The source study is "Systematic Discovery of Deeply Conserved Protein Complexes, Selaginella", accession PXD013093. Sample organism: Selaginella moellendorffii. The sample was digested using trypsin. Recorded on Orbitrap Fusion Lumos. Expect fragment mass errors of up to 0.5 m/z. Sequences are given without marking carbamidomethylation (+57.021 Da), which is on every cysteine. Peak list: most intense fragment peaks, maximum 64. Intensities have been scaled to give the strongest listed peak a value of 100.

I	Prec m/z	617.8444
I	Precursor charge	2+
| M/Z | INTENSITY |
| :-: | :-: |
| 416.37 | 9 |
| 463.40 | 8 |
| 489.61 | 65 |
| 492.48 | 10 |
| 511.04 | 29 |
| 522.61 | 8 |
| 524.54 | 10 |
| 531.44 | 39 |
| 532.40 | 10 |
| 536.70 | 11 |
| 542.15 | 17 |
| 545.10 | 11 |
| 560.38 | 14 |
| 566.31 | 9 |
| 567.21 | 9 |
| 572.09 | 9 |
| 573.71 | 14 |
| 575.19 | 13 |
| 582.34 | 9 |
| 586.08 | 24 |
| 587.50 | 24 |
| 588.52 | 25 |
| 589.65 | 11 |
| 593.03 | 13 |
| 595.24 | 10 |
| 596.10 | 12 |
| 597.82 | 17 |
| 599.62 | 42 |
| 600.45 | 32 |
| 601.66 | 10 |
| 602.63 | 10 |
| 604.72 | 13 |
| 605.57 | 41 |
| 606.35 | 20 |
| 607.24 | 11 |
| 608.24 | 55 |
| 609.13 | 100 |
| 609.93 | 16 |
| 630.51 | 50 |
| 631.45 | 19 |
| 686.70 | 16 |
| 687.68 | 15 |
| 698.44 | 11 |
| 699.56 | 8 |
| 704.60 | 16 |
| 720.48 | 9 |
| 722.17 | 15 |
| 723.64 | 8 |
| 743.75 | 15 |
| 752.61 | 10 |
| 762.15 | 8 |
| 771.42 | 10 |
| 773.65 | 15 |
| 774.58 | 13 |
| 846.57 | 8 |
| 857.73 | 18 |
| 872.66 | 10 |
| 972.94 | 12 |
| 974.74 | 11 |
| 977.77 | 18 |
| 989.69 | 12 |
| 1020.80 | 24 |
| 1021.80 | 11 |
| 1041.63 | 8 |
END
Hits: {"LTYNLVDAVAR": 0.99}
Modifications: none; Formula: C55H91N15O17; Error: +2.0 ppm; Intensity explained: 38%; Bond coverage: 7 of 10; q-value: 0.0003; Stretches of unproven order: L1-T2, A8-V9, A10-R11
Peak labels: 416.37 = y(4), 492.48 = b(4), 531.44 = y(5), 532.40 = y(5)+i, 587.50 = b(5)-H2O, 588.52 = b(5)-NH3, 589.65 = b(5)-NH3+i, 605.57 = b(5), 609.13 = precursor-H2O^2, 630.51 = y(6), 631.45 = y(6)+i, 704.60 = b(6), 743.75 = y(7), 857.73 = y(8), 872.66 = b(8)-H2O, 989.69 = b(9), 1020.80 = y(9), 1021.80 = y(9)+i